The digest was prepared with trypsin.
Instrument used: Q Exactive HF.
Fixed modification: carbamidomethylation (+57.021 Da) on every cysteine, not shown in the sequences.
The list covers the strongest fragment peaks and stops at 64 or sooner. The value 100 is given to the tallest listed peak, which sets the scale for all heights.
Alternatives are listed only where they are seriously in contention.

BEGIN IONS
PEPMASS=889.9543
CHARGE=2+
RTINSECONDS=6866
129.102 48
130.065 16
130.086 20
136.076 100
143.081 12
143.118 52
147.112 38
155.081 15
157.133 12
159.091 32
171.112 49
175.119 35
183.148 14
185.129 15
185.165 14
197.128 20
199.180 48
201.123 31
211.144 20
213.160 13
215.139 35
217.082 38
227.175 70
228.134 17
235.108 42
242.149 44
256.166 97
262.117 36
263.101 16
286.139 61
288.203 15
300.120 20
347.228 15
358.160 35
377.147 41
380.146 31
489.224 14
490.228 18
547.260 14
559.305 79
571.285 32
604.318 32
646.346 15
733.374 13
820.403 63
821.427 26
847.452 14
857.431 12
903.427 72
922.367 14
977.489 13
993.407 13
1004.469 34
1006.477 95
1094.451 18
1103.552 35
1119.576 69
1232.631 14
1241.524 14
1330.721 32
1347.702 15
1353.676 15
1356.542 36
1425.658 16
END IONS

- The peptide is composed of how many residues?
  Its length is 16 residues.

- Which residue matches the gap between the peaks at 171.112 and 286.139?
  Here the gap is 115.027, a match for aspartate (D) with its residue mass of 115.027.

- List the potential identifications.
  AVDFNIIWSSSPDSLK
Conf.: firm, 99%

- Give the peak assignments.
  147.112 y1+, 347.228 y3+, 559.305 y5+, 646.346 y6+, 733.374 y7+, 820.403 y8+, 1006.477 y9+, 1119.576 y10+, 1232.631 y11+, 171.112 b2+, 286.139 b3+, 547.260 b5+, 129.102 y1-H2O+, 130.086 y1-NH3+, 143.118 a2+, 300.120 SPD internal, 377.147 DFN internal, 490.228 DFNI internal, 159.091 immonium W

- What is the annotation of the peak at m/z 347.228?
  The ion observed at m/z 347.228 is y3+. It represents the last 3 residues (SLK), charge 1+.